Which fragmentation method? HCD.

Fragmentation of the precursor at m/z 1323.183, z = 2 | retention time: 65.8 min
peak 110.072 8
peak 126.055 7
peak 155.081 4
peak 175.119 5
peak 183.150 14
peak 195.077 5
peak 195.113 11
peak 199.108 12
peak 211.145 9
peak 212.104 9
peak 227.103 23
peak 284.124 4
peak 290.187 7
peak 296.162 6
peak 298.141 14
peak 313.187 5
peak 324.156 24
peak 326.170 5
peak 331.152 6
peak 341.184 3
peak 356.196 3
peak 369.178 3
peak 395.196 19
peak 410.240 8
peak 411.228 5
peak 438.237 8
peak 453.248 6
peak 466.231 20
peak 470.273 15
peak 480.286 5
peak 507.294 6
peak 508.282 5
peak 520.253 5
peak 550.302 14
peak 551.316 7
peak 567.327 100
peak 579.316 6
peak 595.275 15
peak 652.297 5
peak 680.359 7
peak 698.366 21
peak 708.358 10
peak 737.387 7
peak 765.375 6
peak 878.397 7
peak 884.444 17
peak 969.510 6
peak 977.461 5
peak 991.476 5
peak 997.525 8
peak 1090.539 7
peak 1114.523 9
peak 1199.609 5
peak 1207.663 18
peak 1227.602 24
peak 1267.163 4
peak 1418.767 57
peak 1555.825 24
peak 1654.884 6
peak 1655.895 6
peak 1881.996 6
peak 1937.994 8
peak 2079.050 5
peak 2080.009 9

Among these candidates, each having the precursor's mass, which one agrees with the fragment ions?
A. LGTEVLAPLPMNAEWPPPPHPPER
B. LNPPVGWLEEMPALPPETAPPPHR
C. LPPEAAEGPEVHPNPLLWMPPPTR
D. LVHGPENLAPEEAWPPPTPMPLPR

C. How many b and y ions does each candidate match? 1 for A, 1 for B, 21 for C and 2 for D.

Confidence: high
Ions assigned: 567.327 y5, 1418.767 y12, 1555.825 y13, 1227.602 b12, 324.156 internal-PPE, 227.103 internal-PE, 698.366 y6, 466.231 internal-PPEAA, 395.196 internal-PPEA, 1207.663 y10, 884.444 y7, 595.275 internal-PPEAAE, 470.273 y4, 550.302 y5-NH3, 298.141 internal-PEA, 183.150 a2, 199.108 internal-PT, 195.113 internal-PP, 708.358 b7, 211.145 b2, 212.104 internal-PN, 110.072 imm H, 1937.994 y17, 997.525 y8, 680.359 y6-H2O, 290.187 b3-H2O, 1090.539 b11, 737.387 a8, 1655.895 y14 isotope, 579.316 b6, 296.162 internal-PPT, 765.375 b8, 1654.884 y14, 969.510 y17++, 453.248 y4-NH3, 175.119 y1, 991.476 b10, 2079.050 b19, 326.170 internal-PEV, 508.282 b5, 480.286 a5, 1199.609 a12, 155.081 internal-GP, 284.124 internal-EGP, 369.178 internal-PEAA, 356.196 y3-NH3